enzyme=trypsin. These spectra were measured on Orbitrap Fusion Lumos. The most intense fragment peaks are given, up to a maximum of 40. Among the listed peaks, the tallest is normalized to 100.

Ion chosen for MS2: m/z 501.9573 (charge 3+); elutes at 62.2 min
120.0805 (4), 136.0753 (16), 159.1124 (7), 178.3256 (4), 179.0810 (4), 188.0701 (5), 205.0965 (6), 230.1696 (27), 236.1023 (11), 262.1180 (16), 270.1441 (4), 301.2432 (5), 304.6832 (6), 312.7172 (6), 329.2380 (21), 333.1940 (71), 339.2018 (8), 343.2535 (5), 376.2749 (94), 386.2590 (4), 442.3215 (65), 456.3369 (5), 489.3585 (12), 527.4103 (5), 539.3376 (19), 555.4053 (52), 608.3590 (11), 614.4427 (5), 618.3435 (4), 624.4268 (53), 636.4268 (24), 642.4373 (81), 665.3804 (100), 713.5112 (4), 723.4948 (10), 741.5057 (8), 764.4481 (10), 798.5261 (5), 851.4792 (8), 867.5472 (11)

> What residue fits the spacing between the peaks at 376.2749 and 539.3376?
The two peaks differ by 163.0627; this matches tyrosine (Y), residue mass 163.0633.

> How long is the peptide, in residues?
9 residues long.

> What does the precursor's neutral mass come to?
First m/z − 1.00728, then × 3: 1502.850 Da.

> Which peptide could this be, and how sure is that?
1. (tmt)-VLISVGS(ph)YK(tmt) (confident, 99%)

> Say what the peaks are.
y1 (376.2749), y2 (539.3376), b1 (329.2380), b2 (442.3215), b3 (555.4053), b4 (642.4373), b5 (741.5057), b6 (798.5261), y3-H3PO4 (608.3590), y3-H3PO4++ (304.6832), y4-H3PO4 (665.3804), y4-H3PO4++ (333.1940), y5-H3PO4 (764.4481), y6-H3PO4 (851.4792), b4-H2O (624.4268), b5-H2O (723.4948), b7-H3PO4 (867.5472), a1 (301.2432), a3 (527.4103), a4 (614.4427), a5 (713.5112), Y immonium (136.0753), tag ion (230.1696)